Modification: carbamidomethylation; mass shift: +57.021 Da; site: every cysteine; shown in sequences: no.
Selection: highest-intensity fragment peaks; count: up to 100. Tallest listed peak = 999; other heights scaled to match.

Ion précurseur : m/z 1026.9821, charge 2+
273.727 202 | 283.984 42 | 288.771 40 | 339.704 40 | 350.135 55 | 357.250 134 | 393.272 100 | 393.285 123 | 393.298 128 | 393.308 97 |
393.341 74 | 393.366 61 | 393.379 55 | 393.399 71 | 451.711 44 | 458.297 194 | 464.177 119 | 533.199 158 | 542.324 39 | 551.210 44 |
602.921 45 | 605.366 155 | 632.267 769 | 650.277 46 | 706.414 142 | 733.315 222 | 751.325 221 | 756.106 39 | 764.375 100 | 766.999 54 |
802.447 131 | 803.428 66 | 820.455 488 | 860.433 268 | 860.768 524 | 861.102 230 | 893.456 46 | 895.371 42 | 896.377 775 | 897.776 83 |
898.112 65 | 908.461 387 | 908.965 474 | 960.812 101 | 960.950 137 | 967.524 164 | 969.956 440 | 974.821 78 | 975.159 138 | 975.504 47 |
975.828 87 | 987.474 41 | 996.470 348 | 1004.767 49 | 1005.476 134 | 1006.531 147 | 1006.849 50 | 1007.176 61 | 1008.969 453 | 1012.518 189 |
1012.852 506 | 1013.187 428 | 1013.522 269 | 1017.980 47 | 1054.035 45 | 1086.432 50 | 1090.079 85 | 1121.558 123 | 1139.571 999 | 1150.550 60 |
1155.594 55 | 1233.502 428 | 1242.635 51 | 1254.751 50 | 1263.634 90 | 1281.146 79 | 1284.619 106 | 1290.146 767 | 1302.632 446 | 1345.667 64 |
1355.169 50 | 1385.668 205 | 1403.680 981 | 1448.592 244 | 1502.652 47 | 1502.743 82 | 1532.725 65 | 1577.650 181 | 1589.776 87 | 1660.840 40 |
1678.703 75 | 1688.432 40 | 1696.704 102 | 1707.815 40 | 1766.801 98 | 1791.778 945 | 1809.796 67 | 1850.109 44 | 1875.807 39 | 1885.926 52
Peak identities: 357.25 y3 +IPK, 458.30 y4 +T, 605.37 y5 +F, 706.41 y6 +T, 820.46 y7 +N, 967.52 y8 +F, 1139.57 y10 +DG, 1302.63 y11 +Y, 1403.68 y12 +T, 1502.74 y13 +V, 1589.78 y14 +S, 969.96 y17++ +GEY, 464.18 b4, 551.21 b5 +S, 650.28 b6 +V, 751.33 b7 +T, 1086.43 b10 +YDG, 1233.50 b11 +F, 1448.59 b13 +NT, 1696.70 b15 +FT, 1809.80 b16 +I, 802.45 y7-H2O, 803.43 y7-NH3, 1006.53 y9-H2O, 1121.56 y10-H2O, 1284.62 y11-H2O, 1385.67 y12-H2O, 960.95 y17-H2O++, 533.20 b5-H2O, 632.27 b6-H2O, 733.32 b7-H2O, 896.38 b8-H2O, 1577.65 b14-H2O, 1678.70 b15-H2O, 1791.78 b16-H2O, 1017.98 prec-H2O++, 350.14 GEY internal
Match: [+43.0058]-AGEYSVTYDGFNTFTIPK - medium, 80%

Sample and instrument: Organism: Mus musculus. Sample conditions: genotype: humanized sickle cell disease (Townes); material: urinary exosomes. The proteins had been digested by trypsin. Mass spectrometer LTQ Orbitrap, fragmentation CID.